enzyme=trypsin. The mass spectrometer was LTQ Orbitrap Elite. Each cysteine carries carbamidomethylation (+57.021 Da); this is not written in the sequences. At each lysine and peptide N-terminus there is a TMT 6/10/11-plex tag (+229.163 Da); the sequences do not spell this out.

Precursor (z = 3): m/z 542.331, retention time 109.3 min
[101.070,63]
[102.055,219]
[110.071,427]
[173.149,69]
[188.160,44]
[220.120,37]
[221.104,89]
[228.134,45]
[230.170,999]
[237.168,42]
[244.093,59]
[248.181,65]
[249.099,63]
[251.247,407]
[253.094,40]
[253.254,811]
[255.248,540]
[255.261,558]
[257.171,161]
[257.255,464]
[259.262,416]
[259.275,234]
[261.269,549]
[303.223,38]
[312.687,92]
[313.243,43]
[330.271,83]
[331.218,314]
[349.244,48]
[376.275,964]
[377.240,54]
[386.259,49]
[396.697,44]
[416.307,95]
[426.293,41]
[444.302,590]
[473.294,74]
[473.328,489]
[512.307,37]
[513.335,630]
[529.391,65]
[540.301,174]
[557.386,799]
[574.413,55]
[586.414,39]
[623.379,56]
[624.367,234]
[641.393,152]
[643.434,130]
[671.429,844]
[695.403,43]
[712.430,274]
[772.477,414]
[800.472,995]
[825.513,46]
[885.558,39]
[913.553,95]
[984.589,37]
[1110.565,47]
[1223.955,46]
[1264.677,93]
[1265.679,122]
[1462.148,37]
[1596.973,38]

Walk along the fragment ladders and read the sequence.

The precursor ion at m/z 542.331 carries charge 3+, so its neutral mass is 1623.971 Da.

y-ion ladder, read starting at the C-terminus, from H2O plus a proton (19.018):
y1 376.275: +357.257 = K(+229.16)
y2 513.335: +137.060 = H
y3 641.393: +128.058 = Q
y4 712.430: +71.037 = A
y5 825.513: +113.083 = L/I
The whole peptide (MH+) lies 799.47 above the last y ion, matching a gap (residues unknown)

b-ion ladder, read starting at the N-terminus, from a single proton (1.007):
b1 331.218: +330.211 = T with the terminal +229.16
b2 444.302: +113.084 = L/I
b3 557.386: +113.084 = L/I
b4 671.429: +114.043 = N
b5 800.472: +129.043 = E
b6 913.553: +113.081 = L/I
b7 984.589: +71.036 = A
Gap from the last b ion to MH+ - H2O: 622.38 = a gap (residues unknown)

The peptide in the match is TILNEIAQHK, at 1623.971 Da by calculation. Note that the steps do not separate L from I.

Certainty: 0.99
Ion assignments: 101.070 [imm. Q], 102.055 [imm. E], 110.071 [imm. H], 228.134 [internal-LN], 230.170 [intact tag], 244.093 [internal-NE], 257.171 [y2²⁺], 303.223 [a1], 312.687 [y3-NH3²⁺], 331.218 [b1], 376.275 [y1], 416.307 [a2], 426.293 [b2-H2O], 444.302 [b2], 513.335 [y2], 529.391 [a3], 557.386 [b3], 623.379 [y3-H2O], 624.367 [y3-NH3], 641.393 [y3], 643.434 [a4], 671.429 [b4], 695.403 [y4-NH3], 712.430 [y4], 772.477 [a5], 800.472 [b5], 825.513 [y5], 885.558 [a6], 913.553 [b6], 984.589 [b7]